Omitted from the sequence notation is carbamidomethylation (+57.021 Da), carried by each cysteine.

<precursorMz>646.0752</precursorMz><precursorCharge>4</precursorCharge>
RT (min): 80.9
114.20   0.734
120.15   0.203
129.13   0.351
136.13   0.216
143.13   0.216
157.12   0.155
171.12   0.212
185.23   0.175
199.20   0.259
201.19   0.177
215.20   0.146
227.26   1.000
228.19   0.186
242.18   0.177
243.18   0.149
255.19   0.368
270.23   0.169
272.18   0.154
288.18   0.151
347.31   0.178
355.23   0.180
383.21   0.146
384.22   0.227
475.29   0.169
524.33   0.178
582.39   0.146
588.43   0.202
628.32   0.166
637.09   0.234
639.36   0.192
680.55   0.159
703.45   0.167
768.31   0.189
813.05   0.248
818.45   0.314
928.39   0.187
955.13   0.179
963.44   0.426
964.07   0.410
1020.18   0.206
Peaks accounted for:
- 963.44: y(18)(2+)
- 129.13: y(1)-18
- 818.45: y(7)
- 143.13: b(1)
- 1020.18: y(19)(2+)
- 588.43: y(5)
- 768.31: b(15)(2+)
- 928.39: y(17)(2+)
- 347.31: y(3)
- 475.29: y(4)
- 703.45: y(6)
- 680.55: y(19)(3+)
Possible sequences: {"[+43.0058]-VLESAIANAEHNDGADIDDLKVTK": "very weak, 25%", "anything else": "moderate, 75%"}

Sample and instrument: Derived from Salmonella phage SPN3US. Recorded for this sample: material: cells; medium: M9CA medium with glucose. enzyme=trypsin. Mass spectrometer: Orbitrap Fusion Lumos. Expect fragment mass errors of up to 0.5 m/z.